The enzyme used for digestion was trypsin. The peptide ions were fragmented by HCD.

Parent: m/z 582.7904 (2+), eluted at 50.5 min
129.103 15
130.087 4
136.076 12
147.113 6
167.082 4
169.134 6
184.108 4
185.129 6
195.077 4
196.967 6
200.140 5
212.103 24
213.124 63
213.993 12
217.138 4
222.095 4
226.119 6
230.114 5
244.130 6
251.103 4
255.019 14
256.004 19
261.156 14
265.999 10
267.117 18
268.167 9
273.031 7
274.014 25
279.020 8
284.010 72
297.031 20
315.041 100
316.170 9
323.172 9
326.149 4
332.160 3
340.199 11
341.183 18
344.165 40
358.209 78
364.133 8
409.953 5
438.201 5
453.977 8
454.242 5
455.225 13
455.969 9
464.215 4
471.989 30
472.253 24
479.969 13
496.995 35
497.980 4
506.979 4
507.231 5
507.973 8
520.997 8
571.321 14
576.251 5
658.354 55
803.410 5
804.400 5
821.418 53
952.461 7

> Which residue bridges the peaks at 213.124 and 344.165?
Subtraction gives 131.041, which matches the residue mass of methionine (M) (131.040).

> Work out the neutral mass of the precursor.
1163.566 Da, found by subtracting 1.00728 from the m/z and multiplying the difference by 2.

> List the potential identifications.
[+42.0106]-GLMYSVNPNK [0.99]

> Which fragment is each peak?
y1-H2O+ (129.103), y1-NH3+ (130.087), imm Y (136.076), y1+ (147.113), internal NP-CO (184.108), a2+ (185.129), internal NP (212.103), b2+ (213.124), y2-NH3+ (244.130), internal YS (251.103), y2+ (261.156), a3+ (316.170), internal NPN (326.149), y3-H2O+ (340.199), y3-NH3+ (341.183), b3+ (344.165), y3+ (358.209), y4-H2O+ (454.242), y4-NH3+ (455.225), internal YSVN (464.215), y4+ (472.253), b4+ (507.231), y5+ (571.321), b5-H2O+ (576.251), y6+ (658.354), y7-H2O+ (803.410), y7+ (821.418), y8+ (952.461)